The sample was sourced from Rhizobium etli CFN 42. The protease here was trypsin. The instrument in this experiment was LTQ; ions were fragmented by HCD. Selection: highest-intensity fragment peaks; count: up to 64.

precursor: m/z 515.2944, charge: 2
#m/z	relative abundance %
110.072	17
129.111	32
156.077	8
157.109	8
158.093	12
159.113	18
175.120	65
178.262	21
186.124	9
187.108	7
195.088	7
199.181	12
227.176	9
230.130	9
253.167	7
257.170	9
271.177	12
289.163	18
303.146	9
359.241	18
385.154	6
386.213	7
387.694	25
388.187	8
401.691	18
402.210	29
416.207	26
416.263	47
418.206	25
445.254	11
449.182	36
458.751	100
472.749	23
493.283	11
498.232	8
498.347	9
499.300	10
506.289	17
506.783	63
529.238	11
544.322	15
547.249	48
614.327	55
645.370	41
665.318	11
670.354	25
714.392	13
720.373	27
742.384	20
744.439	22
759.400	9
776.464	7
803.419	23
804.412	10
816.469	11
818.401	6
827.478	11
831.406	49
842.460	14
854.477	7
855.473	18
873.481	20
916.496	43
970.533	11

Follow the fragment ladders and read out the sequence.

Taking the precursor at m/z 515.2944 with its charge of 2+, we get a neutral mass of 1028.574 Da.

y-ion ladder, read starting at the C-terminus, from H2O plus a proton (19.018):
y1 175.120: +156.102 = R
y3 416.263: +241.143 = a gap consistent with L/I + Q
y? 873.481: +457.218 = residues left unassigned
Whole peptide (MH+) minus the last y ion: 156.10 = R

Reading from the N-terminal end, the b series starts at a proton (1.007):
b? 386.213: +385.206 = residues left unassigned
b? 499.300: +113.087 = L/I
b? 614.327: +115.027 = D
b? 742.384: +128.057 = Q
b? 855.473: +113.089 = L/I
Delta mass, final b ion to full peptide (MH+ minus water): 156.10 = R

Between the cleavages of b 386.213 and y 873.481, by the precursor mass: 229.11 = a gap consistent with Q + T

From these steps alone: R<229.11>LDQLR. L stands for leucine or isoleucine, which have the same mass.

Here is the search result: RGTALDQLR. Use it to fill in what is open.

Gap 229.11 -> GTA (229.106)
Peptide mass: 1028.573 Da (calculated).

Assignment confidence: 0.98
Ion assignments: y1-18 at 157.109; y1-17 at 158.093; y1 at 175.120; y2-17 at 271.177; b4 at 386.213; y3 at 416.263; b5 at 499.300; parent-18^2 at 506.289; parent-17^2 at 506.783; b6 at 614.327; a7 at 714.392; b7 at 742.384; a8 at 827.478; b8 at 855.473; y8 at 873.481